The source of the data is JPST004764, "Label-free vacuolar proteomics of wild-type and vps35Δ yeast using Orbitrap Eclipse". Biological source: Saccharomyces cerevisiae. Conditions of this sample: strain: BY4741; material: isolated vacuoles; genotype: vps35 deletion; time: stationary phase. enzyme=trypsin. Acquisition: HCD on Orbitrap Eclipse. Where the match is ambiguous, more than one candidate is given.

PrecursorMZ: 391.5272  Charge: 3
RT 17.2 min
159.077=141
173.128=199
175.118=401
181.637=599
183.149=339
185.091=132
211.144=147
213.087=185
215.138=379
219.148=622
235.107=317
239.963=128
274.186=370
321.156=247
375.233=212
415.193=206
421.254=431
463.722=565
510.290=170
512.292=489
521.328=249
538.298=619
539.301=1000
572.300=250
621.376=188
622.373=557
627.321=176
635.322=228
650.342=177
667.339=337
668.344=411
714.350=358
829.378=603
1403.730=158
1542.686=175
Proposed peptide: VFPDSDHSIR, high
Mods: none
Molecular formula: C51H77N15O17
Calculated monoisotopic mass: 1171.5622 Da
Precursor error: -2.1 ppm
Bond coverage: 7 of 9
Observed mass: 1171.560 Da
Specificity: one end was not made by the enzyme
Fragment assignments:
159.077=141 unassigned
173.128=199 unassigned
175.118=401 y1
181.637=599 unassigned
183.149=339 unassigned
185.091=132 unassigned
211.144=147 unassigned
213.087=185 unassigned
215.138=379 unassigned
219.148=622 a2
235.107=317 unassigned
239.963=128 unassigned
274.186=370 unassigned
321.156=247 unassigned
375.233=212 y3
415.193=206 y7++
421.254=431 unassigned
463.722=565 y8++
510.290=170 unassigned
512.292=489 y4
521.328=249 unassigned
538.298=619 unassigned
539.301=1000 unassigned
572.300=250 unassigned
621.376=188 unassigned
622.373=557 unassigned
627.321=176 y5
635.322=228 unassigned
650.342=177 unassigned
667.339=337 unassigned
668.344=411 unassigned
714.350=358 y6
829.378=603 y7
1403.730=158 unassigned
1542.686=175 unassigned